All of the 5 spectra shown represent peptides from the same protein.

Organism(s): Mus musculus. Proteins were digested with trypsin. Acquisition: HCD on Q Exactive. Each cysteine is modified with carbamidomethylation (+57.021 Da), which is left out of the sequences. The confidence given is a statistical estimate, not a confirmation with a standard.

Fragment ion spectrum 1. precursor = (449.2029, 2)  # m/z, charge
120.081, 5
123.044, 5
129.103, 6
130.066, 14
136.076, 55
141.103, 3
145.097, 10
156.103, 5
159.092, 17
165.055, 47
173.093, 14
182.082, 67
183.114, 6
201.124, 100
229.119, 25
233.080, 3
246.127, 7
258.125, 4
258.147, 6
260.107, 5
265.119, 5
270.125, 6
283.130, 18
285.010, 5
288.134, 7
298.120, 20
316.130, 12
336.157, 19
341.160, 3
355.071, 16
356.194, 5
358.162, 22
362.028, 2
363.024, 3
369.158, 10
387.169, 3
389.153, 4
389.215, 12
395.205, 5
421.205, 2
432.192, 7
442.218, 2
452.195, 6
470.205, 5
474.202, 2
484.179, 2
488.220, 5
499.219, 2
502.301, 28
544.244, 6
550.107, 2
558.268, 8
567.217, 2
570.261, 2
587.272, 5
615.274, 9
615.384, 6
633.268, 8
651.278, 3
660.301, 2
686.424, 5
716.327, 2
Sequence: DIEWATY (95%)
Peak assignments:
- 136.076: Imm-Y
- 145.097: int(AT-CO)
- 159.092: Imm-W
- 173.093: int(AT)
- 182.082: y1
- 201.124: a2
- 229.119: b2
- 258.125: int(WA)
- 265.119: y2-H2O
- 283.130: y2
- 288.134: int(EW-CO)
- 298.120: int(EW-H2O)
- 316.130: int(EW)
- 336.157: y3-H2O
- 358.162: b3
- 369.158: int(EWA-H2O)
- 387.169: int(EWA)
- 544.244: b4
- 615.274: b5
- 651.278: y5-H2O
- 716.327: b6

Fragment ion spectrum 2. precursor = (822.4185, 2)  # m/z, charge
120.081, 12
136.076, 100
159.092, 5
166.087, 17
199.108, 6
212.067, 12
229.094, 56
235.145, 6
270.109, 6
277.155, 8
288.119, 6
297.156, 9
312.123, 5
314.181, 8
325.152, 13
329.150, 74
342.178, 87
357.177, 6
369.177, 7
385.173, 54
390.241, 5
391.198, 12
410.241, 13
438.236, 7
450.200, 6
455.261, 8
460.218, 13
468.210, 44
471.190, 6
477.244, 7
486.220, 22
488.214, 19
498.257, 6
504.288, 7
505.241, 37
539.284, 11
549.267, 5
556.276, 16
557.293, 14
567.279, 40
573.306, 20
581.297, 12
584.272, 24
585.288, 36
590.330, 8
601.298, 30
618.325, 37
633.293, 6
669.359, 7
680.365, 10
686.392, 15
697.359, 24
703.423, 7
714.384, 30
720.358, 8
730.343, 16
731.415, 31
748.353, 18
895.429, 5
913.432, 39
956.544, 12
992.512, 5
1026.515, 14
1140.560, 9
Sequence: NNLYLLPTGETVYF (99%)
Peak assignments:
- 120.081: Imm-F
- 136.076: Imm-Y
- 166.087: y1
- 199.108: int(PT)
- 212.067: b2-NH3
- 229.094: b2
- 270.109: int(TGE-H2O)
- 277.155: int(LY)
- 288.119: int(TGE)
- 314.181: a3
- 325.152: b3-NH3
- 329.150: y2
- 342.178: b3
- 385.173: int(PTGE)
- 390.241: int(LYL)
- 391.198: int(NLY)
- 477.244: a4
- 486.220: int(PTGET)
- 488.214: b4-NH3
- 505.241: b4
- 585.288: int(PTGETV)
- 590.330: a5
- 601.298: b5-NH3
- 618.325: b5
- 714.384: b6-NH3
- 731.415: b6
- 895.429: y8-H2O
- 913.432: y8
- 1026.515: y9

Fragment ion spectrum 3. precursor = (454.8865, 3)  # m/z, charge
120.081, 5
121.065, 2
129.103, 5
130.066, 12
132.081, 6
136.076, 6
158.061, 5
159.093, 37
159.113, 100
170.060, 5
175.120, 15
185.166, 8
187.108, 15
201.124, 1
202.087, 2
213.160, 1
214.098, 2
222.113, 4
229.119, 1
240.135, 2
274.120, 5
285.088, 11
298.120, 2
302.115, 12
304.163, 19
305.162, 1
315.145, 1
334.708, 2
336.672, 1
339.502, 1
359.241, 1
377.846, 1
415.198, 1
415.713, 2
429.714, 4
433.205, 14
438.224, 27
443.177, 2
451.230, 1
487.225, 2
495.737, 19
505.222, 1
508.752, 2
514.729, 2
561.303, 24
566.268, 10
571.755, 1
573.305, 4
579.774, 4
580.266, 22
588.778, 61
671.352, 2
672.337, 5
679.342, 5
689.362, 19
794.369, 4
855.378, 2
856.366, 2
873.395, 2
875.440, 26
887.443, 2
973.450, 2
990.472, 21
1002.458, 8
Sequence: SVWDWQKEER (99%)
Peak assignments:
- 159.093: Imm-W
- 159.113: a2
- 175.120: y1
- 187.108: b2
- 274.120: int(WD-CO)
- 302.115: int(WD)
- 304.163: y2
- 315.145: int(WQ)
- 336.672: y5-NH3++
- 415.198: y3-H2O
- 429.714: y6-NH3++
- 433.205: y3
- 438.224: y6++
- 487.225: y7-NH3++
- 495.737: y7++
- 561.303: y4
- 579.774: y8-H2O++
- 580.266: y8-NH3++
- 588.778: y8++
- 671.352: y5-H2O
- 672.337: y5-NH3
- 689.362: y5
- 875.440: y6
- 973.450: y7-NH3
- 990.472: y7

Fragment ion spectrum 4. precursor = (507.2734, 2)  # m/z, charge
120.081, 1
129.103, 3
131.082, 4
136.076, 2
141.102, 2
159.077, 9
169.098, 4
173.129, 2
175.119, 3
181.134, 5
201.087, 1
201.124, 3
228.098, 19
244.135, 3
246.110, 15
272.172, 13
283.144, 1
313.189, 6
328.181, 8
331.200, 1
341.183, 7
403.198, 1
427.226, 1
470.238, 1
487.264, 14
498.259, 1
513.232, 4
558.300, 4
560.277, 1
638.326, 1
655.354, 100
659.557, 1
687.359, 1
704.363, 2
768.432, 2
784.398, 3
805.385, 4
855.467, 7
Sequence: SASLPAPSGAR (99%)
Peak assignments:
- 131.082: a2
- 141.102: int(PA-CO)
- 159.077: b2
- 169.098: int(PA)
- 173.129: int(SL-CO)
- 175.119: y1
- 201.124: int(SL)
- 228.098: b3-H2O
- 244.135: y5++
- 246.110: b3
- 328.181: y7++
- 341.183: b4-H2O
- 470.238: y5-NH3
- 487.264: y5
- 558.300: y6
- 638.326: y7-NH3
- 655.354: y7
- 768.432: y8
- 855.467: y9

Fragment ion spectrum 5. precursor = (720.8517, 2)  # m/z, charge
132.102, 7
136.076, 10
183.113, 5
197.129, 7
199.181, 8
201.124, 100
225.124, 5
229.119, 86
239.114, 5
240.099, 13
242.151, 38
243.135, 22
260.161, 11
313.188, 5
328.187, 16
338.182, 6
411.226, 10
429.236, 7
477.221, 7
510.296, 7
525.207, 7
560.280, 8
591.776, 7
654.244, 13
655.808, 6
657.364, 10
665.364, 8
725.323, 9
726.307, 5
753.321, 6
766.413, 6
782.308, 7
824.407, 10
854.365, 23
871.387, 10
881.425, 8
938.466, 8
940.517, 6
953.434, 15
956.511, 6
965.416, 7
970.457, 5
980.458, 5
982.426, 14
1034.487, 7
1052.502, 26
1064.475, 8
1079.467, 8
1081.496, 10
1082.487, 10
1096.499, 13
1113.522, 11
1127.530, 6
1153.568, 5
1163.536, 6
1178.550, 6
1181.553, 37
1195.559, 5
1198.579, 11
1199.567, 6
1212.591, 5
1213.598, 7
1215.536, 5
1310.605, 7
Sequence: DLVTVHTDGNEQL (99%)
Peak assignments:
- 132.102: y1
- 201.124: a2
- 229.119: b2
- 239.114: int(HT)
- 242.151: y2-H2O
- 243.135: y2-NH3
- 260.161: y2
- 328.187: b3
- 338.182: int(TVH)
- 411.226: b4-H2O
- 429.236: b4
- 510.296: b5-H2O
- 665.364: b6
- 766.413: b7
- 938.466: b9
- 1034.487: b10-H2O
- 1052.502: b10
- 1096.499: y10-NH3
- 1113.522: y10
- 1163.536: b11-H2O
- 1181.553: b11
- 1195.559: y11-NH3
- 1212.591: y11
- 1213.598: y11 isotope

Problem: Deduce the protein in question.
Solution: Echinoderm microtubule-associated protein-like 1 (Eml1, Q05BC3).

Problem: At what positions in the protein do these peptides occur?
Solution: SASLPAPSGAR (108-118), NNLYLLPTGETVYF (235-248), SVWDWQKEER (353-362), DLVTVHTDGNEQL (616-628), DIEWATY (714-720).

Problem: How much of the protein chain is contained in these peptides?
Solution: 7% (55 of 814 residues).